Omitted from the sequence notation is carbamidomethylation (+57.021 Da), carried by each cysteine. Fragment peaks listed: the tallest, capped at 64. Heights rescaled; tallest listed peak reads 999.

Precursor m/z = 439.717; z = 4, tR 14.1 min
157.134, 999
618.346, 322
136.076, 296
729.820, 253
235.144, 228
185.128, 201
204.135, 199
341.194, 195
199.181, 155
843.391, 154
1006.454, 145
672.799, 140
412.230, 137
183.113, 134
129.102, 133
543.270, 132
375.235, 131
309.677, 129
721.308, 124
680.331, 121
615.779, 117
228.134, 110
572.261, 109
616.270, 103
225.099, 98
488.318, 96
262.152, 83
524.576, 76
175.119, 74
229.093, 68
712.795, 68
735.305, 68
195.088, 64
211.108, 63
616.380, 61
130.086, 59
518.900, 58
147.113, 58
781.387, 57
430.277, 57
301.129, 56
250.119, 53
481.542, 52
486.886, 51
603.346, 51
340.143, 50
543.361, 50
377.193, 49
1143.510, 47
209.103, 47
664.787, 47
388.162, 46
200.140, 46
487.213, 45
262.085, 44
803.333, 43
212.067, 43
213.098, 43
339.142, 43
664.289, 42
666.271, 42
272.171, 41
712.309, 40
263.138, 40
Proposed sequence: ALLNNSHYYHMAHGK (0.99)
Mods: none
Chemical formula: C78H114N24O21S
Monoisotopic mass: 1754.8311 Da
Explained intensity: 61%
Protein: Dihydrolipoyl dehydrogenase, mitochondrial (Dld, O08749)
Organism: Mus musculus
Order not fixed by the main ion series: A1-L2
Ions assigned: {"y1-H2O": 129.102, "y1-NH3": 130.086, "imm. Y": 136.076, "y1": 147.113, "a2": 157.134, "b2": 185.128, "internal HG": 195.088, "internal LN-CO": 200.140, "y2": 204.135, "internal AH": 209.103, "internal SH": 225.099, "internal LN": 228.134, "internal NN": 229.093, "internal HY": 301.129, "internal NSH": 339.142, "internal HMA": 340.143, "y3": 341.194, "internal SHY": 388.162, "y4": 412.230, "y12+++": 486.886, "y13+++": 524.576, "y5": 543.270, "y9++": 572.261, "y10++": 615.779, "y6": 680.331, "y12-NH3++": 721.308, "y12++": 729.820, "y7": 843.391, "y8": 1006.454, "y9": 1143.510}

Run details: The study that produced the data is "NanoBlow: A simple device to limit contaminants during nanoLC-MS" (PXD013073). Sample from Mus musculus. Recorded for this sample: material: brain tryptic digest; dose: 500 ng peptide injected. The protease used was trypsin. Instrument: Q Exactive (fragmentation by HCD).